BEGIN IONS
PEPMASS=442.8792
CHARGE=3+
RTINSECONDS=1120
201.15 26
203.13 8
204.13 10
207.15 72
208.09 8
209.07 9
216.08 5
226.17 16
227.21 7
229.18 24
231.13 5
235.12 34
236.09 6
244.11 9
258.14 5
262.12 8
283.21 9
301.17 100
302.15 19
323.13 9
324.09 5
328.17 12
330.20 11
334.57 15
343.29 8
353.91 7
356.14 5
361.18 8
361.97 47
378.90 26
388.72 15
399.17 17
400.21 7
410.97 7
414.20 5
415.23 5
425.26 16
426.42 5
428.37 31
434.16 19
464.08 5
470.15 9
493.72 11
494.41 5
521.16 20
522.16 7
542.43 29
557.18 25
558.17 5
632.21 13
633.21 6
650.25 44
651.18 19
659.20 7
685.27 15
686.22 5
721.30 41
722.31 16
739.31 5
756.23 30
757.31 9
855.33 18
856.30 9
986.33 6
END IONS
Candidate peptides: {"ENPMVAQSAHSR": "99%"}
Modifications: none
Elemental formula: C53H87N19O19S
Calculated monoisotopic mass: 1325.6146 Da
Error: +0.9 ppm
Explained intensity: 35%
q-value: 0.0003
Organism: Bacillus subtilis
Order not shown by the fragments: E1-N2, S11-R12
Matched peaks: 216.08 -> a2 | 229.18 -> y6 3+ | 244.11 -> b2 | 262.12 -> y2 | 323.13 -> b3-H2O | 343.29 -> y6 2+ | 361.97 -> y10 3+ | 378.90 -> y7 2+ | 399.17 -> y3 | 428.37 -> y8 2+ | 470.15 -> y4 | 493.72 -> y9 2+ | 542.43 -> y10 2+ | 557.18 -> y5 | 558.17 -> y5 iso1 | 685.27 -> y6 | 686.22 -> y6 iso1 | 739.31 -> y7-NH3 | 756.23 -> y7 | 757.31 -> y7 iso1 | 855.33 -> y8 | 856.30 -> y8 iso1 | 986.33 -> y9

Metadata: The analysed material came from Bacillus subtilis subsp. subtilis NCIB 3610 = ATCC 6051 = DSM 10. Sample conditions: strain: NCIB 3610; material: pellicle biofilm cells; time: 28 h. Digestion: trypsin. Fragmentation by HCD. Low-resolution MS/MS; allow 0.5 m/z on fragment masses.